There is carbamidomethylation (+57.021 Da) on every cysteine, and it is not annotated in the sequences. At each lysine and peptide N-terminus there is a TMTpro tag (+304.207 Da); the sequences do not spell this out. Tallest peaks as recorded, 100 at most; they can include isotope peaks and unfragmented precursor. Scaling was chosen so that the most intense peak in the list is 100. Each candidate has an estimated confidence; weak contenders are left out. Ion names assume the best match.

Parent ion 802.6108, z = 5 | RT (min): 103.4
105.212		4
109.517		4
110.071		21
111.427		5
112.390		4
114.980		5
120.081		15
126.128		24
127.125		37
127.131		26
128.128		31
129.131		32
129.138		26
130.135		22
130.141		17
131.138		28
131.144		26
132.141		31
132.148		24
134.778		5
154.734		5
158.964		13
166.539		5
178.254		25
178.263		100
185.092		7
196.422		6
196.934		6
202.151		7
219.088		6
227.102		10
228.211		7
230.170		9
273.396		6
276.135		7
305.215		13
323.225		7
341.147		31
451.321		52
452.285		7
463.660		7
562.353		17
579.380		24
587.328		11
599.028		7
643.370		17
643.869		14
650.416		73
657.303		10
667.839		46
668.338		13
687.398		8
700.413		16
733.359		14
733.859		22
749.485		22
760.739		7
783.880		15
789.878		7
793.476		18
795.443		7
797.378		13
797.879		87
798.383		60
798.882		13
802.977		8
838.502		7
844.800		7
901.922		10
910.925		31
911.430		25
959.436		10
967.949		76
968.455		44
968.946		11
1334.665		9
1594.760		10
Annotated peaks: 110.071 imm. H | 120.081 imm. F | 126.128 reporter ion | 127.125 reporter ion | 127.131 reporter ion | 128.128 reporter ion | 129.131 reporter ion | 129.138 reporter ion | 130.135 reporter ion | 130.141 reporter ion | 131.138 reporter ion | 131.144 reporter ion | 132.141 reporter ion | 132.148 reporter ion | 185.092 int PS | 227.102 int EP | 276.135 int FQ | 305.215 tag ion | 341.147 int PEN | 451.321 y1 | 452.285 b1 | 562.353 y2-NH3 | 579.380 y2 | 650.416 y3 | 657.303 int PSMNNL | 733.359 b9++ | 733.859 b9++ isotope | 749.485 y4 | 793.476 b4 | 795.443 y12++ | 797.879 b10++ | 798.383 b10++ isotope | 798.882 b10++ 2nd isotope | 901.922 b12-H2O++ | 910.925 b12++ | 911.430 b12++ isotope | 959.436 b13-NH3++ | 967.949 b13++ | 968.455 b13++ isotope | 1594.760 b10
Top hit: FILDGW(+15.99)HEM(+15.99)EPENPLFQPSPSMNNLVAQK, 55%; else FILDGWH(+15.99)EM(+15.99)EPENPLFQPSPSMNNLVAQK, 20%; else FILDGW(+15.99)H(+15.99)EMEPENPLFQPSPSMNNLVAQK, 15%
The doubt is over which residue is modified.
From protein: Hydroxyacyl-coenzyme A dehydrogenase, mitochondrial (Hadh, Q61425)
Taxon: Mus musculus

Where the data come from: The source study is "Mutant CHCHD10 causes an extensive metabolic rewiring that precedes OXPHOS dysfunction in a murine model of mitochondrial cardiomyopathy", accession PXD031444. Sample species: Mus musculus. Experimental condition: material: heart. Enzymatic digestion was performed using trypsin. MS instrument: Orbitrap Fusion Lumos | fragmentation: HCD.